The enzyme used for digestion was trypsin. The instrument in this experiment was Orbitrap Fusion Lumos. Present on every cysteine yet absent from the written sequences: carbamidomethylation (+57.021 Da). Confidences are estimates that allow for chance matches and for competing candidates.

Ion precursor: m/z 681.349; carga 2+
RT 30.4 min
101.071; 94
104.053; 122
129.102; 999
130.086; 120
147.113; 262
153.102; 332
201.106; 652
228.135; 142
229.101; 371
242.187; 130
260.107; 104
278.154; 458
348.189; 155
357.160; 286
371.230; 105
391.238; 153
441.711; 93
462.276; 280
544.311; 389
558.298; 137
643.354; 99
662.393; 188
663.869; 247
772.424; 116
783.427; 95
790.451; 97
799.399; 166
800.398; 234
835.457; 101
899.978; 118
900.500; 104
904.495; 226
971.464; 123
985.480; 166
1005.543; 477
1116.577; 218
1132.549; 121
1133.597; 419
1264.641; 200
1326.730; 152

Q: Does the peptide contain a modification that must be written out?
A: No reportable modification.

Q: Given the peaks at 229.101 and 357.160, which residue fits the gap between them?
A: The interval measures 128.059 and matches glutamine (Q), residue mass 128.059.

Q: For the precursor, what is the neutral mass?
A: Computed: 1360.683 Da. Method: (m/z − 1.00728) × 2.

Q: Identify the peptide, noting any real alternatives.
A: PMQTNQSIAIMK
Confidence: high

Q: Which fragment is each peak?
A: imm Q 101.071, imm M 104.053, y1-18 129.102, y1-17 130.086, y1 147.113, a2 201.106, b2 229.101, int. MQ 260.107, y2 278.154, b3 357.160, y3 391.238, y4 462.276, y10-18^2 558.298, y6 662.393, y7 790.451, y8 904.495, b9 971.464, y9 1005.543, y10-17 1116.577, y10 1133.597, y11 1264.641

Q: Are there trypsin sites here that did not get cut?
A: None present.

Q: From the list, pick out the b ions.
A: b2, b3 and b9.

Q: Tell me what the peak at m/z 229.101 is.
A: The peak at m/z 229.101 belongs to b2, i.e. the first 2 residues (PM), charge 1+.